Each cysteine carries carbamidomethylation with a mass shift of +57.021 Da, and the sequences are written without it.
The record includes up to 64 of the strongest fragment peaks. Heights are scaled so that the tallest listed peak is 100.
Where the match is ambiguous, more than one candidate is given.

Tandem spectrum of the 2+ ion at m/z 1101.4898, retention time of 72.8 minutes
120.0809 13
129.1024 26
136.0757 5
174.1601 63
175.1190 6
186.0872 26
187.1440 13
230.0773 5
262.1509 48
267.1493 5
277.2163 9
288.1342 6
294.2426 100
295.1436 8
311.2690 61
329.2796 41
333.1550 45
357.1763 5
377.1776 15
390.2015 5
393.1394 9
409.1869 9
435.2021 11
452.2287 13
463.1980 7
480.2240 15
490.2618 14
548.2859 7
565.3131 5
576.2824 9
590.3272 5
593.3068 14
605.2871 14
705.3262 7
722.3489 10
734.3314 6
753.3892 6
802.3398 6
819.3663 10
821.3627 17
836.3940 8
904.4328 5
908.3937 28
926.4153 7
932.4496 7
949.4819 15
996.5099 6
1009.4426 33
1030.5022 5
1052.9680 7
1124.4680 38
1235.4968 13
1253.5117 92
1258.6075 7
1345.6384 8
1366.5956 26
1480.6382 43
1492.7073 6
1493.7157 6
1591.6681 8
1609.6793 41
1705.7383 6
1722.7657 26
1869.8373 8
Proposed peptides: {"ANFFLENIEDTSSEDLDSR": 0.90}
PTMs: none
Formula: C93H140N24O38
Intensity explained: 63%
Backbone bonds with an ion: 17 of 18
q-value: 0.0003
From protein: Cysteine proteinase 1, mitochondrial (LAP3, Q5A6L5)
Location: 171-189
Protein's organism: Candida albicans
Observed mass: 2200.965 Da
Order not fixed by the main ion series: A1-N2
Peak annotations: {"imm. F": 120.0809, "y1+": 175.1190, "b2+": 186.0872, "y2+": 262.1509, "int(FF-CO)": 267.1493, "int(FF)": 295.1436, "b3+": 333.1550, "int(LEN)": 357.1763, "y3+": 377.1776, "int(FLE)": 390.2015, "int(NFF)": 409.1869, "a4+": 452.2287, "b4-NH3+": 463.1980, "b4+": 480.2240, "y4+": 490.2618, "a5+": 565.3131, "b5-NH3+": 576.2824, "b5+": 593.3068, "y5+": 605.2871, "b6-NH3+": 705.3262, "b6+": 722.3489, "y6+": 734.3314, "b7-NH3+": 819.3663, "y7+": 821.3627, "b7+": 836.3940, "y8+": 908.3937, "y16-H2O++": 926.4153, "b8-NH3+": 932.4496, "b8+": 949.4819, "y9+": 1009.4426, "y10+": 1124.4680, "y11-H2O+": 1235.4968, "y11+": 1253.5117, "y12+": 1366.5956, "y13+": 1480.6382, "y14-H2O+": 1591.6681, "y14+": 1609.6793, "y15-NH3+": 1705.7383, "y15+": 1722.7657, "y16+": 1869.8373}

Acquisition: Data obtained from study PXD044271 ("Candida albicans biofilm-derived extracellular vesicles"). The biological material was derived from Candida albicans. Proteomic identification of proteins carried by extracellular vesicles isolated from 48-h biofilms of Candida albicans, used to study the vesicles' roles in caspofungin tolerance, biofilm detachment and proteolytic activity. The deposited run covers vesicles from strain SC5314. Experimental condition: strain: SC5314; material: biofilm-derived extracellular vesicles; medium: RPMI 1640 with HEPES; time: 48 h biofilm growth. The sample was digested using trypsin. Instrument = Q Exactive HF.